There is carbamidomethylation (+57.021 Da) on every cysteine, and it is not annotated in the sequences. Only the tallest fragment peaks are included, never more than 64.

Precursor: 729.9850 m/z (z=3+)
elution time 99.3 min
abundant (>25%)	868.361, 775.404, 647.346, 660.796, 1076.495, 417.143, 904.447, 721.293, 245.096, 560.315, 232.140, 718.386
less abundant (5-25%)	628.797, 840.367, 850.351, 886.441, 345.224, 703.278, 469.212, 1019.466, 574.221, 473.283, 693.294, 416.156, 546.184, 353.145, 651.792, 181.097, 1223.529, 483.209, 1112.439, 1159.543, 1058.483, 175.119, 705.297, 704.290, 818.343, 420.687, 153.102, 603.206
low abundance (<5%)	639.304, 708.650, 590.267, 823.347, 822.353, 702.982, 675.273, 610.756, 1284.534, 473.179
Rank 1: YDHGTFFPM[+15.9949]GDEGASSQIGR [confident, 99%]
PTMs: oxidation on M9
Precursor error: +0.2 ppm
Share of listed intensity explained: 89%
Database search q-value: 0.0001
Source protein: Protein deacetylase HDAC6 (HDAC6, Q9UBN7)
Protein positions: 674-693
Protein's organism: Homo sapiens
Precursor neutral mass: 2186.933 Da
Explained peaks: 175.119 y1 | 232.140 y2 | 345.224 y3 | 473.283 y4 | 560.315 y5 | 647.346 y6 | 718.386 y7 | 775.404 y8 | 904.447 y9 | 1019.466 y10 | 1076.495 y11 | 1223.529 y12 | 660.796 y13^2+ | 416.156 b3 | 473.179 b4 | 574.221 b5 | 721.293 b6 | 868.361 b7 | 483.209 b8^2+ | 1112.439 b9 | 886.441 y9-H2O | 1058.483 y11-H2O | 628.797 y13-CH4SO^2+ | 651.792 y13-H2O^2+ | 703.278 b6-H2O | 850.351 b7-H2O | 693.294 a6 | 840.367 a7 | 708.650 precursor-CH4SO^3+ | 245.096 PM[+15.9949] internal | 417.143 PM[+15.9949]GD internal | 546.184 PM[+15.9949]GDE internal | 603.206 PM[+15.9949]GDEG internal

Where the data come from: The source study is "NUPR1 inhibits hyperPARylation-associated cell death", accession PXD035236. Derived from Homo sapiens. The sample: strain: MiaPaCa-2; material: cell lysate immunoprecipitate; genotype: GFP-NUPR1 overexpression; treatment: glucose starvation; time: 24 h; extract: anti-GFP immunoprecipitation (GFP-Trap). The peptides come from proteins digested with trypsin. Fragmentation: HCD; instrument: Q Exactive Plus.